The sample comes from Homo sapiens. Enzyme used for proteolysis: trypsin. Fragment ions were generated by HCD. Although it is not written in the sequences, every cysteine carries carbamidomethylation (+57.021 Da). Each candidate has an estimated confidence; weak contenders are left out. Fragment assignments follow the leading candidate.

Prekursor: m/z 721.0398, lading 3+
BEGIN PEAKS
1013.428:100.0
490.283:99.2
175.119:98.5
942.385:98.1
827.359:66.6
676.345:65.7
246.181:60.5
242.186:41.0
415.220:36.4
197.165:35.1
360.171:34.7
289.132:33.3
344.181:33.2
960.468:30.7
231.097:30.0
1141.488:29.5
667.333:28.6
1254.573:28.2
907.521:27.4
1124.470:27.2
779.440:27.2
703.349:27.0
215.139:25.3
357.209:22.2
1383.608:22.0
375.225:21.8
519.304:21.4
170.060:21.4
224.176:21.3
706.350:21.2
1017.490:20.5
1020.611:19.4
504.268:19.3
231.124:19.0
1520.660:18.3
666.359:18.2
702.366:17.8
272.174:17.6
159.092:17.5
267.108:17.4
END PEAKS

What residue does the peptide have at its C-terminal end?
Lysine, i.e. K.

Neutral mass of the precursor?
The value is 2160.098 Da, the product of (m/z − 1.00728) and 3.

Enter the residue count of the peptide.
18 residues in total.

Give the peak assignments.
ion	m/z
internal-LT	215.139
b2-H2O	224.176
b2	242.186
y2	246.181
internal-HE	267.108
y3-H2O	357.209
y3	375.225
y4	504.268
y5	667.333
y6	827.359
b8	907.521
y7	942.385
y16²⁺	960.468
y8	1013.428
b9	1020.611
y9-NH3	1124.470
y9	1141.488
y10	1254.573
y11	1383.608
y12	1520.660

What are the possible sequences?
KLTGIKHELQAN[+0.9840]CYEEVK
Conf.: 99%

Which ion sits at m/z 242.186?
m/z 242.186: b2, the first 2 residues (KL), charge 1+.

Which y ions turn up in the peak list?
y2, y3, y4, y5, y6, y7, y8, y9, y10, y11, y12 and y16.

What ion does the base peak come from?
At m/z 1013.428 the ion is y8, which denotes the last 8 residues (ANCYEEVK), charge 1+.